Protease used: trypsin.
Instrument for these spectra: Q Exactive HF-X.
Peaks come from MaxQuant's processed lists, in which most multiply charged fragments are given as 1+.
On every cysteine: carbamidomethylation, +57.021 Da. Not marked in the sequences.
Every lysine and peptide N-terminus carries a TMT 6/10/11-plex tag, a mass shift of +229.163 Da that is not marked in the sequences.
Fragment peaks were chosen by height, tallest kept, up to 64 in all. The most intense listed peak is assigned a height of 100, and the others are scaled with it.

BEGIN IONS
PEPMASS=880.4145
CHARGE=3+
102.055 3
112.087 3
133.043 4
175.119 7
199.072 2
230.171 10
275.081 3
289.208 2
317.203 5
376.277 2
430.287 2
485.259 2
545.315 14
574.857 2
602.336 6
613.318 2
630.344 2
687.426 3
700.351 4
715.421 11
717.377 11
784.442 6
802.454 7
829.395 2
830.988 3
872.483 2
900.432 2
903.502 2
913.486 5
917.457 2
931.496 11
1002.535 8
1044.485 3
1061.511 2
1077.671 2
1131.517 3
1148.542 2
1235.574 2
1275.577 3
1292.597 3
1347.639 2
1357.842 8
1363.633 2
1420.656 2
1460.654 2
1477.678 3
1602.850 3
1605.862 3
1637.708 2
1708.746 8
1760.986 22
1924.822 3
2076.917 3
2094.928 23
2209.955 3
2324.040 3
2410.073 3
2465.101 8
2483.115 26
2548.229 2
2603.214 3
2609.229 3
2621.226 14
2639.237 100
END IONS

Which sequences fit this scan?
SLDGLSEACGGAGSSGSAESGAGGGRR
ID confidence: 99%

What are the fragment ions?
* 2639.237 = p
* 2094.928 = y24
* 545.315 = b3
* 715.421 = b5
* 717.377 = y8
* 931.496 = b7
* 230.171 = cleaved tag
* 1708.746 = y20
* 1002.535 = b8
* 175.119 = y1
* 802.454 = b6
* 602.336 = b4
* 784.442 = b6-H2O
* 317.203 = b1
* 913.486 = b7-H2O
* 700.351 = y8-NH3
* 133.043 = imm C(cam)
* 1477.678 = y18
* 1292.597 = y15
* 1275.577 = y15-NH3
* 2209.955 = y25
* 102.055 = imm E
* 2076.917 = y24-H2O
* 1924.822 = y22
* 112.087 = imm R-NH3
* 275.081 = internal CGG
* 1131.517 = y13-NH3
* 687.426 = a5
* 1044.485 = y12-NH3
* 613.318 = y7-NH3
* 1460.654 = y18-NH3
* 485.259 = y5-NH3
* 1420.656 = y17
* 1061.511 = y12
* 900.432 = y10-NH3
* 1148.542 = y13
* 430.287 = b2
* 1347.639 = b12
* 829.395 = y9-NH3
* 1363.633 = y16
* 630.344 = y7
* 1637.708 = y19
* 917.457 = y10
* 1235.574 = y14
* 903.502 = a7
* 289.208 = a1